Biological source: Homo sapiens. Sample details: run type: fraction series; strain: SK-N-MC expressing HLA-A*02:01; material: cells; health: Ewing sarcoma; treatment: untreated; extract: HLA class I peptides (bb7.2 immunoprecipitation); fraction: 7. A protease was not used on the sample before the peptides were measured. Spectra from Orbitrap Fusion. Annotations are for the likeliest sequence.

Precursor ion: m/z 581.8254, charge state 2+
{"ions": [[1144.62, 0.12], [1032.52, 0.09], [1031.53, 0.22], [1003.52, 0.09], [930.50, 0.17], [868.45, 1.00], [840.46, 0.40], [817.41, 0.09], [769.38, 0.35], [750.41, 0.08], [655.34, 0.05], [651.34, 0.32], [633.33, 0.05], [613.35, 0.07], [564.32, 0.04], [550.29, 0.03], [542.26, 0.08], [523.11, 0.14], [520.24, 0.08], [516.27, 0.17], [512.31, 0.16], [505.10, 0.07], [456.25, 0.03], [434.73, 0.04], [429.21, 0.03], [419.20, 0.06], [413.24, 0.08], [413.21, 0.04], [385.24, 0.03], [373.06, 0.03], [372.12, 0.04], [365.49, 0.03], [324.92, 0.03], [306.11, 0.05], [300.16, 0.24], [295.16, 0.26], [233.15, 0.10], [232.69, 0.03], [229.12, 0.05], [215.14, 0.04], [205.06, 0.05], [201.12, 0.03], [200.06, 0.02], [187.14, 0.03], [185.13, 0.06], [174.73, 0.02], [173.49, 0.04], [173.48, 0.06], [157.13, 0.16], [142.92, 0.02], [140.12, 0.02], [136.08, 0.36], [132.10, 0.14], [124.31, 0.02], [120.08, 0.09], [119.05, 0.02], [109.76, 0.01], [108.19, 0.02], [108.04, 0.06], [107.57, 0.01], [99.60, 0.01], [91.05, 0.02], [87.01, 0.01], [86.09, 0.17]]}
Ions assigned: 651.34 is y6, 300.16 is b3, 86.09 is imm(L/I), 930.50 is b9, 512.31 is b5, 157.13 is a2, 132.10 is y1, 233.15 is y2, 817.41 is b8, 750.41 is y7, 413.24 is b4, 613.35 is b6, 419.20 is internal TGM[+15.9949]L, 185.13 is b2, 306.11 is internal TGM[+15.9949], 633.33 is y6-H2O, 215.14 is y2-H2O, 385.24 is a4, 550.29 is y5
Putative peptide: ALDLVTGM[+15.9949]LTI - firm, 99%
PTMs: oxidation on M8
Chemical formula: C51H91N11O17S
Monoisotopic mass: 1161.6315 Da
Precursor error: +4.1 ppm
Intensity explained: 32%
Cleavages seen: 8 of 10
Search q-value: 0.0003